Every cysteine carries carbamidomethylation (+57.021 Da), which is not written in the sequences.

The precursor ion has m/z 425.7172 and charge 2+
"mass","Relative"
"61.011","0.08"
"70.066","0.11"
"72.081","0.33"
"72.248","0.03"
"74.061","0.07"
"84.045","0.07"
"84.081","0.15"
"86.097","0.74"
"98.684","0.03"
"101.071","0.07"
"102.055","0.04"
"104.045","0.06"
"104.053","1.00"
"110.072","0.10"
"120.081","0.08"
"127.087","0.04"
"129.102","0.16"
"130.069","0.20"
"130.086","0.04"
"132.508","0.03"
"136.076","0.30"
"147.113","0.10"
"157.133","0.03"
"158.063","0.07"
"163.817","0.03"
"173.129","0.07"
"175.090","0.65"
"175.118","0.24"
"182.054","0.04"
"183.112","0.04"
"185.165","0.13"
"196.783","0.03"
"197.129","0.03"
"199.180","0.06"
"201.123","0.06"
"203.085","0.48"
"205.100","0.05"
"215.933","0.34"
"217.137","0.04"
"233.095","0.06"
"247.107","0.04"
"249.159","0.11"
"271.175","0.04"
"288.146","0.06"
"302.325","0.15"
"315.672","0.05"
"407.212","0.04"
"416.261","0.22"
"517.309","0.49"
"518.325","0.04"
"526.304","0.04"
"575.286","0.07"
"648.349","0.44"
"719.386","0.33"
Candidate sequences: {"MAMTGAIR": "confident, 99%"}
PTMs: none; Chemical formula: C34H63N11O10S2; Precursor error: -0.3 ppm; Matched intensity: 58%; Bonds covered: 5 of 7; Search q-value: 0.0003; Protein match: fructose-bisphosphate aldolase (QR46_0069, A0A132P0R7); Location: 274-281; Protein's organism: Giardia duodenalis; Precursor neutral mass: 849.420 Da
What each peak is:
74.06: immonium T
86.10: immonium L/I
104.05: immonium M
175.09: a2
175.12: y1
203.09: b2
205.10: internal MT-CO
233.10: internal MT
271.18: y2-NH3
315.67: y6-H2O^2
416.26: y4
517.31: y5
648.35: y6
719.39: y7

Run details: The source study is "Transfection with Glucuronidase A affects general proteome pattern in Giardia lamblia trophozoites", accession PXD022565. The origin of the sample is Giardia duodenalis assemblage B. Proteins were proteolysed with trypsin. Recorded with HCD fragmentation (instrument: Q Exactive HF).